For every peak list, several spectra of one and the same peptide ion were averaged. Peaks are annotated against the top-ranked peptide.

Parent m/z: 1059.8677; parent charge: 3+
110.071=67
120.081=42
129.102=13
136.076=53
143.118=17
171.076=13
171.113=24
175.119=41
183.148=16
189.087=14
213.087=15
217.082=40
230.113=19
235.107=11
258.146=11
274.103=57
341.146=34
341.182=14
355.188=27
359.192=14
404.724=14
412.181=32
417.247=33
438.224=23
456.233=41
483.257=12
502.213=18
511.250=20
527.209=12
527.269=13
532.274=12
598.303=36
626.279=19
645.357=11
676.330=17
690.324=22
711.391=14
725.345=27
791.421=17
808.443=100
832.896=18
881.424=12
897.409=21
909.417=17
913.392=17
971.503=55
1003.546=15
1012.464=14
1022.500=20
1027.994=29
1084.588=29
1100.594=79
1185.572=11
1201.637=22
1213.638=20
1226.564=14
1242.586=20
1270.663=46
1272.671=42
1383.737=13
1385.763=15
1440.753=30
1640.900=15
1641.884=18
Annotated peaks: 175.119 y1 +R, 417.247 y3 +IE, 532.274 y4 +D, 645.357 y5 +L, 1003.546 y9, 1100.594 y10 +P, 1201.637 y11 +T, 1272.671 y12 +A, 1385.763 y13 +L, 511.250 b9^2+, 359.192 internal SSAI, 110.071 immonium H, 136.076 immonium Y
Shortlist:
1. E[-18.0106]LLTQM[+15.9949]GHLYGHVADELATPSSAILDIER: fairly confident
Matched intensity: 26%

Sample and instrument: Source species: Escherichia coli. The experiment used HCD for fragmentation.